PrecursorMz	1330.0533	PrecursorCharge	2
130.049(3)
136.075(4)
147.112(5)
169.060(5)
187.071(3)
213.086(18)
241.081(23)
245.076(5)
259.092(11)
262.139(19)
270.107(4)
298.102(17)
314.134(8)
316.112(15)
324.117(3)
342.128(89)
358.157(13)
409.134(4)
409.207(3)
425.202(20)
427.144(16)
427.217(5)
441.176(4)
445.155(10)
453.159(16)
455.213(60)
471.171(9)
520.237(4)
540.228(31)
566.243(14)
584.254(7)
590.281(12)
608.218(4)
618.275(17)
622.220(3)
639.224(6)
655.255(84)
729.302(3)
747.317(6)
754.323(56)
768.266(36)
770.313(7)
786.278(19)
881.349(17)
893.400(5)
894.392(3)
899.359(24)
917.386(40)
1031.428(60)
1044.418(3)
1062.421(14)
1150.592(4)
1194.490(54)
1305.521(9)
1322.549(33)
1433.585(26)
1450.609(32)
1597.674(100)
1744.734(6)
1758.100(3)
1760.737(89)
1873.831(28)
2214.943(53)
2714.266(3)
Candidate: EGEEPDELYFQQYNYVDDYDK (confident, 99%)
Modifications: none | Calculated mass: 2658.0922 Da | Precursor mass error: -0.1 ppm | Measured neutral mass: 2658.092 Da | Order not shown by the fragments: E1-G2, P5-E7
Peaks accounted for: 1597.67 = y12; 1760.74 = y13; 342.13 = int EPD; 655.26 = y5; 455.21 = int PDEL; 1031.43 = y8; 754.32 = y6; 1194.49 = y9; 2214.94 = y17; 917.39 = y7; 768.27 = b7-H2O; 1322.55 = y10; 1450.61 = y11; 540.23 = y4; 1873.83 = y14; 1433.59 = y11-NH3; 899.36 = b8; 241.08 = int EE-H2O; 425.20 = y3; 786.28 = b7; 262.14 = y2; 213.09 = int PD; 618.28 = int PDELY; 298.10 = b3-H2O; 881.35 = b8-H2O; 427.14 = b4-H2O; 316.11 = b3; 1062.42 = b9; 358.16 = int DEL; 259.09 = int EE; 445.16 = b4; 471.17 = int EEPD; 1305.52 = y10-NH3; 639.22 = b6-H2O; 147.11 = y1; 245.08 = int DE; 169.06 = b2-H2O; 136.08 = immonium Y; 441.18 = int YNY; 324.12 = int EPD-H2O; 1044.42 = b9-H2O; 187.07 = b2

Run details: Organism(s): Arabidopsis thaliana. The sample: strain: Col-0; extract: anti-YFP co-immunoprecipitate. The digesting enzyme was trypsin. Instrument used: Q Exactive. Note that fragments of known charge are reported as if singly charged.